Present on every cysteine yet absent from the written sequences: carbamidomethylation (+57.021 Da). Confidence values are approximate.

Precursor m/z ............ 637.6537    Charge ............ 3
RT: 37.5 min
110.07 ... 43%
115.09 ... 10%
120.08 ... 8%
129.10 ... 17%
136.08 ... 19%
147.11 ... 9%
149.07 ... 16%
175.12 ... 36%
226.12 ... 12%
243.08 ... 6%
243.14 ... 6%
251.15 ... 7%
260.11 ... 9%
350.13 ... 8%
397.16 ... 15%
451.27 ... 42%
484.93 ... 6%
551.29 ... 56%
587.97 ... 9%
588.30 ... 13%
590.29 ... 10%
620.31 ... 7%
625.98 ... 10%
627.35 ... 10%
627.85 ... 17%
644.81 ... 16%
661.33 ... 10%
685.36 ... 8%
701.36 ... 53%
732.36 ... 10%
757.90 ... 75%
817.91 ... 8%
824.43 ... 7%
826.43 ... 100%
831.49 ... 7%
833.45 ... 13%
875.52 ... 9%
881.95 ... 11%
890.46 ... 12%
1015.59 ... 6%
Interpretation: MQHLIAREAEAAMFHR - secure, 99%
Formula: C82H131N27O22S2
Theoretical neutral mass: 1909.9403 Da
Mass error: -0.6 ppm
Bonds covered: 9 of 15
Stretches of unproven order: A6-E10, M13-H15
Interpreted peaks: y1 175.12 | y4 590.29 | y5 661.33 | y6 732.36 | y11(2+) 644.81 | y12(2+) 701.36 | y13(2+) 757.90 | y14(2+) 826.43 | y14(3+) 551.29 | y15(2+) 890.46 | b2 260.11 | b3 397.16 | y14-NH3(2+) 817.91 | y15-NH3(2+) 881.95 | b2-NH3 243.08 | b7-NH3 833.45 | internal HL 251.15 | Imm-H 110.07 | Imm-F 120.08

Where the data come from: The study's record names Homo sapiens and Mus musculus. Sample conditions: strain: C57BL/6; material: cerebellum; genotype: Sacs knockout; extract: whole tissue lysate (8 M urea); method: Orbitrap Exploris 480. Cleavage enzyme: trypsin. Fragmentation = HCD.